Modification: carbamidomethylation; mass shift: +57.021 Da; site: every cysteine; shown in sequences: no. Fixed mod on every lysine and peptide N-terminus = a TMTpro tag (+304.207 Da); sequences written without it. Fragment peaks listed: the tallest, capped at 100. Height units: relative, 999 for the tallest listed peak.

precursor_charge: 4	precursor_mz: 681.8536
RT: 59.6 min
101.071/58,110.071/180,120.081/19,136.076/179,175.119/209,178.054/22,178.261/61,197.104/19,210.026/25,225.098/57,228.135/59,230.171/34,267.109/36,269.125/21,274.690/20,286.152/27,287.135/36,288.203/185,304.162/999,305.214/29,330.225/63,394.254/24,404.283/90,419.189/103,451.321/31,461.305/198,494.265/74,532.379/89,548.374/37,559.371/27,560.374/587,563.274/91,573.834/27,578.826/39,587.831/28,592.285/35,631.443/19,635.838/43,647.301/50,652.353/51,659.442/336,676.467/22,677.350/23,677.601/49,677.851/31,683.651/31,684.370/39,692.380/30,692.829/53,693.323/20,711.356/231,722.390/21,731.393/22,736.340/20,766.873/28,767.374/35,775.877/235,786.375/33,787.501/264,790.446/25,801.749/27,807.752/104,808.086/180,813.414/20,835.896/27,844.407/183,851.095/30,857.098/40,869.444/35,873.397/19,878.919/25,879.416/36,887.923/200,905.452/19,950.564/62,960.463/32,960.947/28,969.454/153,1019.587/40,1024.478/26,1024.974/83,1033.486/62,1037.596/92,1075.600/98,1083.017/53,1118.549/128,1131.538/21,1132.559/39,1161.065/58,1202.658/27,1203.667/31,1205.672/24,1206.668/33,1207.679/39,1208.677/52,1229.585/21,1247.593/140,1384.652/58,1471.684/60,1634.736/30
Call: VGVVQYSHEGTFEAIRLDDER - 0.99
Modifications: only the fixed ones
Chemical formula: C113[13C]7H187N31[15N]2O39
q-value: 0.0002
Protein: Collagen alpha-2(VI) chain (Col6a2, Q02788)
Taxon: Mus musculus
Measured neutral mass: 2723.385 Da
Fragment annotation: 101.071 [immonium Q]; 110.071 [immonium H]; 120.081 [immonium F]; 136.076 [immonium Y]; 175.119 [y1]; 197.104 [internal-SH-CO]; 225.098 [internal-SH]; 228.135 [internal-VQ]; 267.109 [internal-HE]; 286.152 [y2-H2O]; 287.135 [y2-NH3]; 304.162 [y2]; 305.214 [tag ion]; 404.283 [b1]; 419.189 [y3]; 461.305 [b2]; 494.265 [y8^2]; 532.379 [a3]; 560.374 [b3]; 563.274 [y14^3]; 578.826 [b8-H2O^2]; 587.831 [b8^2]; 592.285 [y15^3]; 631.443 [a4]; 647.301 [y5]; 652.353 [b9^2]; 659.442 [b4]; 677.350 [prec-H2O^4]; 677.601 [prec-NH3^4]; 677.851 [prec-NH3^4 13C]; 711.356 [y12^2]; 731.393 [b11^2]; 766.873 [y13-H2O^2]; 767.374 [y13-H2O^2 13C]; 775.877 [y13^2]; 786.375 [y6-NH3]; 787.501 [b5]; 807.752 [b19^3]; 808.086 [b19^3 13C]; 835.896 [y14-NH3^2]; 844.407 [y14^2]; 869.444 [b13^2]; 878.919 [y15-H2O^2]; 879.416 [y15-NH3^2]; 887.923 [y15^2]; 950.564 [b6]; 960.947 [y16-NH3^2]; 969.454 [y16^2]; 1019.587 [b7-H2O]; 1024.478 [y17-H2O^2]; 1024.974 [y17-NH3^2]; 1033.486 [y17^2]; 1037.596 [b7]; 1083.017 [y18^2]; 1132.559 [y19^2]; 1161.065 [y20^2]

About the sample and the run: This sample is of Mus musculus origin. Sample details: material: heart. The peptides come from proteins digested with trypsin. Instrument: Orbitrap Fusion Lumos (fragmentation by HCD).